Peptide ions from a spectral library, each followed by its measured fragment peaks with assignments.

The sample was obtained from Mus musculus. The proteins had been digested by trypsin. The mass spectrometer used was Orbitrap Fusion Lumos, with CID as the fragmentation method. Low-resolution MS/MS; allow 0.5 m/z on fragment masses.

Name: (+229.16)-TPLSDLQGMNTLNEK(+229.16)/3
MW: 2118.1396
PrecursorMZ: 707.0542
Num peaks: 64
376.31 18 y1
487.29 8 y2-18
505.39 10 y2
521.40 15 b8^2
539.53 6
540.49 7
546.77 14
586.53 7
592.37 15
593.38 11
594.20 11
600.45 6
602.32 7 y3-17
604.32 25
619.31 24 y3
620.31 9 y3+i
632.22 13 y9^2
640.27 8
643.45 9
644.43 8
649.52 40
650.40 7
655.38 7
656.35 9
657.41 7
659.19 8
661.48 6
662.50 7
663.36 7
671.21 26
672.23 10
673.49 9
674.72 14
675.64 11
676.45 9
677.44 11
679.42 17
680.51 21
681.88 8
684.73 15
685.45 40 b11-18^2
686.25 23
687.24 11
689.25 100 y10^2
690.31 18
691.49 27
692.54 16
693.36 7
694.21 24
695.10 42
695.90 23
697.94 22
698.70 7
732.51 12 y4
742.12 32 b12-18^2
799.24 9
856.45 6 b6
872.49 19 b14^2
874.34 8
884.37 16
885.11 12
927.48 9
984.55 7 b7
1027.55 7
Estimated confidence: very high

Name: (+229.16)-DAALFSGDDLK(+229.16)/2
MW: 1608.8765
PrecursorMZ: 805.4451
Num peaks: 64
345.12 23 b1
376.23 38 y1
487.27 46 b3
489.30 88 y2
600.25 47 b4
604.41 42 y3
634.01 19
658.17 21
672.10 18
682.50 24
714.59 20
727.07 28
743.28 44
747.41 55 b5
748.30 21 b5+i
749.09 24
755.74 28
760.21 19
761.33 38
766.44 19
767.16 27
769.09 25
770.30 76
772.59 32
773.52 22
774.66 21
776.30 25 y5
777.43 57
778.74 54
782.36 78
783.59 35
784.36 19
785.58 28
787.47 86
788.61 30
789.56 58
792.68 30
796.50 100 prec-18^2
823.93 24
834.45 18 b6
857.37 18
863.47 47 y6
872.09 40
878.09 58
880.48 18
883.88 18
890.58 18
911.14 30
912.85 21
916.28 35
935.53 23
938.31 18
988.23 18
1006.49 62 b8
1010.52 58 y7
1030.88 20
1121.44 90 b9
1122.47 36 b9+i
1123.54 20
1194.61 26 y9
1265.61 36 y10
1451.73 38
1452.68 22
1454.65 27
Estimated confidence: very high

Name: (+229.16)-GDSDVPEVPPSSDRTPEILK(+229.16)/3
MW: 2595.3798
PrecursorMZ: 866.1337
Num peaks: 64
301.18 16
376.24 17 y1
504.27 18
529.29 26
543.29 23 y7^2
604.26 65 b4
605.34 22 b4+i
632.28 18 y15^3
633.35 23
674.16 23
703.35 19 b5
716.42 20
745.42 19
757.70 60
758.51 59
762.47 13
776.55 30
785.11 46 y12^2
785.95 16
802.58 24
805.97 18
810.03 15
817.84 17
828.45 31 y5
829.42 14 y5+i
834.59 71 y13^2 or b14^2
835.44 17
836.68 16
837.52 14
838.69 18
839.57 14
845.05 24
846.69 13
848.48 43
851.46 22
855.11 17
859.45 39
873.39 21
904.37 21
929.45 25 y6 or b7
930.39 17
948.12 27
968.41 38
969.47 26
970.58 23
987.47 15
996.84 48
997.51 56 y16^2
998.20 28 b17^2
1028.36 21 b8
1029.41 19
1082.40 15
1098.32 32 y18^2
1100.57 16
1187.57 16
1203.57 34
1221.72 15
1228.53 18
1356.86 13
1431.71 100
1432.71 18
1573.81 22
1574.79 29
1576.85 14
Estimated confidence: very high